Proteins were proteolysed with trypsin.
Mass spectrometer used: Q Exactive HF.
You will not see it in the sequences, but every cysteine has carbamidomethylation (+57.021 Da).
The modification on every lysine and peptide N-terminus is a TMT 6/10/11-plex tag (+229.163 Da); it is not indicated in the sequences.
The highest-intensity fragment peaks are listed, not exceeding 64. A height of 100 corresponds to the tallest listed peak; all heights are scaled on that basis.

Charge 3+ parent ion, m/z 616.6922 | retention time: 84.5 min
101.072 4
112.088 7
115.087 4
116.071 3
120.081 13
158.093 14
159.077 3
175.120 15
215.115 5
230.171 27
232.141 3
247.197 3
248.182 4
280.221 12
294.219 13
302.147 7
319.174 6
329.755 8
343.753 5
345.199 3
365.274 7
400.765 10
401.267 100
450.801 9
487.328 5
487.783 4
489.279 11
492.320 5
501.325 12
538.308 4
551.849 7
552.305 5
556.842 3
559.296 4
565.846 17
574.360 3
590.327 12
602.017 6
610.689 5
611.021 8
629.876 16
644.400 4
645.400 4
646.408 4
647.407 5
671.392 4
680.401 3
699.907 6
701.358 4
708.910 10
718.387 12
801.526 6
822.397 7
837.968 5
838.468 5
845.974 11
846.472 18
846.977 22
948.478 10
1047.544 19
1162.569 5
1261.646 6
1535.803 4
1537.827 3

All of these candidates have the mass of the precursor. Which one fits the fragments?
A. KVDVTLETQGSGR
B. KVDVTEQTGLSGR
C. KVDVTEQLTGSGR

It's B: KVDVTEQTGLSGR.

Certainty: secure, 99%
Matched peaks: 101.072 [imm Q], 112.088 [imm R-NH3], 158.093 [y1-NH3], 159.077 [int TG], 175.120 [y1], 215.115 [y2-NH3], 230.171 [tag ion], 232.141 [y2], 294.219 [b1(2+)], 302.147 [y3-NH3], 319.174 [y3], 343.753 [b2(2+)], 401.267 [b3(2+)], 450.801 [b4(2+)], 489.279 [y5], 492.320 [b5-H2O(2+)], 501.325 [b5(2+)], 556.842 [b6-H2O(2+)], 565.846 [b6(2+)], 590.327 [y6], 610.689 [p-H2O(3+)], 611.021 [p-NH3(3+)], 629.876 [b7(2+)], 671.392 [b8-H2O(2+)], 680.401 [b8(2+)], 699.907 [b9-H2O(2+)], 701.358 [y7-NH3], 708.910 [b9(2+)], 718.387 [y7], 801.526 [b3], 948.478 [y9], 1047.544 [y10], 1162.569 [y11], 1261.646 [y12]